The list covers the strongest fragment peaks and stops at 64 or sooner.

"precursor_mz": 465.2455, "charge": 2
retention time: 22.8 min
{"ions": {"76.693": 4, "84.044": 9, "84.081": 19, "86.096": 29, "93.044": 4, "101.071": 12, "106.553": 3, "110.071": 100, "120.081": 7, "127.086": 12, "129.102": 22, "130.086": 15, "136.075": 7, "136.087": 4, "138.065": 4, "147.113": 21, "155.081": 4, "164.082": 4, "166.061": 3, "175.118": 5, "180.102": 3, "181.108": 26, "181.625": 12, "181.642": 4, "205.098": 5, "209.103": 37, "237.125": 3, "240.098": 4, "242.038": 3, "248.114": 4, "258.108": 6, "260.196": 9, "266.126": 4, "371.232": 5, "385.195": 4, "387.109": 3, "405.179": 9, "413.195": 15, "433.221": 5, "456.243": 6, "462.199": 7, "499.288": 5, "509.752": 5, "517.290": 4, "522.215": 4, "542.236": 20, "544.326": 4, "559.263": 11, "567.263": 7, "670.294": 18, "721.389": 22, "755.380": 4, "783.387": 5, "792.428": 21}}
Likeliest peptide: HAGFEQLK
Confidence in the match: 0.99
Other possibilities: none found
PTMs: none
Molecular formula: C42H64N12O12
Precursor error: -0.2 ppm
Intensity explained: 80%
Cleavages seen: 7 of 7
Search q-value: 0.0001
Peak identities: y_1 +K (147.113); y_2 +L (260.196); y_4 +EQ (517.290); y_6 +GF (721.389); y_7 +A (792.428); b_2 +HA (209.103); b_3 +G (266.126); b_4 +F (413.195); b_5 +E (542.236); b_6 +Q (670.294); b_7 +L (783.387); y_1-H2O (129.102); y_1-NH3 (130.086); y_3-NH3 (371.232); y_4-H2O (499.288); b_3-H2O (248.114); a_2 (181.108); a_4 (385.195); a_7 (755.380); parent-H2O^2+ (456.243); internal GF (205.098); internal EQ-H2O (240.098); internal EQ (258.108); internal FEQ (405.179); internal GFEQ (462.199); Imm-E-H2O (84.044); Imm-K-NH3 (84.081); Imm-L/I (86.096); Imm-Q (101.071); Imm-H (110.071); Imm-F (120.081)

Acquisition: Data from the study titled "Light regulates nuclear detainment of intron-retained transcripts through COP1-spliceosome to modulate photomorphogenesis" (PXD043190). The sample derives from Arabidopsis thaliana. The protein sample was treated with trypsin for digestion. The fragmentation method was HCD, and the measurements were made on Orbitrap Fusion.